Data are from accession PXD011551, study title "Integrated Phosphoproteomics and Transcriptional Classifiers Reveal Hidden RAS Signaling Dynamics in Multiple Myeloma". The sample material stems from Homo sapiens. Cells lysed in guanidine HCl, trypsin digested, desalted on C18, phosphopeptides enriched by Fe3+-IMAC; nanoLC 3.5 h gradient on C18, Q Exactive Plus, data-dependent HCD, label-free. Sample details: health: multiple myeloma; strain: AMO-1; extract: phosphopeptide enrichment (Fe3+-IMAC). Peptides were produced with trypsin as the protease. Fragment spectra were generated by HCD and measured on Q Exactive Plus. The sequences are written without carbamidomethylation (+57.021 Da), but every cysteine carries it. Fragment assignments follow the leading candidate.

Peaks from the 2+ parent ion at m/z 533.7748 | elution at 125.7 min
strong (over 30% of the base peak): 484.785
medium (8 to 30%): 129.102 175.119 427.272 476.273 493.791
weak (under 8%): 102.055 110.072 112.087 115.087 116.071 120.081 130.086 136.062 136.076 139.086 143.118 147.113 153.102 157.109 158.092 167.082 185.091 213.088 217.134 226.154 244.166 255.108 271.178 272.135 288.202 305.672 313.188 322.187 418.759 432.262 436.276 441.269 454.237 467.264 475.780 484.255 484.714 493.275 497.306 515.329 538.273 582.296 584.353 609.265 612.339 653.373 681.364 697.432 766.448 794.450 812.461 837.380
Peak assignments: 484.79 [parent-98^2], 427.27 [y7-98^2], 175.12 [y1], 255.11 [b2-17], 697.43 [y6-98], 158.09 [y1-17], 584.35 [y5-98], 272.14 [b2], 112.09 [imm(R-17)], 681.36 [b6-98], 794.45 [b7-98], 582.30 [b5-98], 515.33 [y4], 288.20 [y2], 271.18 [y2-17], 454.24 [b4-98], 467.26 [y7-18^2], 157.11 [y1-18]
Hits:
1. DRLS[Phospho]QVLR, high, 99%
Elemental formula: C41H76N15O16P
Error: +1.7 ppm
Bonds covered: 4 of 7
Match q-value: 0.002
Species: Homo sapiens
Measured neutral mass: 1065.535 Da
Residues the ladder does not order: D1-R2, L3-S4, Q5-V6